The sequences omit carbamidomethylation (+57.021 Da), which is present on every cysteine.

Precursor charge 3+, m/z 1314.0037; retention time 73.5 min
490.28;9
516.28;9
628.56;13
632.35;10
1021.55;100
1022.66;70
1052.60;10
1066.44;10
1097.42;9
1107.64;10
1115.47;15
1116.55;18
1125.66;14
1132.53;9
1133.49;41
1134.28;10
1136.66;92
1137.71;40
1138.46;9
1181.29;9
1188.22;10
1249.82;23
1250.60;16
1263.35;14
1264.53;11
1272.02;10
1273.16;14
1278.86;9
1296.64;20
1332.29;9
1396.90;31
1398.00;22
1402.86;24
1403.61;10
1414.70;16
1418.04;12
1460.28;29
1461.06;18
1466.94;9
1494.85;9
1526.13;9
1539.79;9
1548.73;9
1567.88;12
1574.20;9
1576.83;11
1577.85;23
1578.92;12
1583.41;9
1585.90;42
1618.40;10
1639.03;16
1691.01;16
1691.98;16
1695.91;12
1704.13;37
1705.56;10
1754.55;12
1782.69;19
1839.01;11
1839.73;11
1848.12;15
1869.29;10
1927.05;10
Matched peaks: y9 = 1021.55, y10 = 1136.66, y9 M+1 = 1022.66, y10 M+1 = 1137.71, y30++ = 1704.13, y12 = 1396.90, b26++ = 1460.28, b25++ = 1402.86, y11 = 1249.82, b14 = 1577.85, y12 M+1 = 1398.00, b13 = 1414.70, b15 M+1 = 1691.98, b15 = 1691.01, b33++ = 1848.12, y20++ = 1125.66, y15 = 1695.91, b14 M+1 = 1578.92, y6 = 632.35, b10 = 1107.64, y23++ = 1332.29, b5-H2O or y5-NH3 = 516.28
Proposed peptide: TYLGVIEDESGLHYLRPETAQ(+0.98)GIFIN(+0.98)FQNVVTSAR
Match probability: 0.35
Next best: TYLGVIEDESGLHYLRPETAQGIFIN(+0.98)FQN(+0.98)VVTSAR (prob. 0.15); TYLGVIEDESGLHYLR(+0.98)PETAQGIFIN(+0.98)FQNVVTSAR (prob. 0.10); TYLGVIEDESGLHYLRPETAQGIFIN(+0.98)FQ(+0.98)NVVTSAR (prob. 0.05)
Too few site-determining ions to place the modification firmly.
Observed mass: 3938.989 Da

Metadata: The sample was taken from Cutibacterium granulosum DSM 20700. Proteins were cut into peptides with trypsin. The spectra come from Orbitrap Fusion Lumos, and fragmentation was by CID. Fragment masses are of low resolution, good to about 0.5 m/z.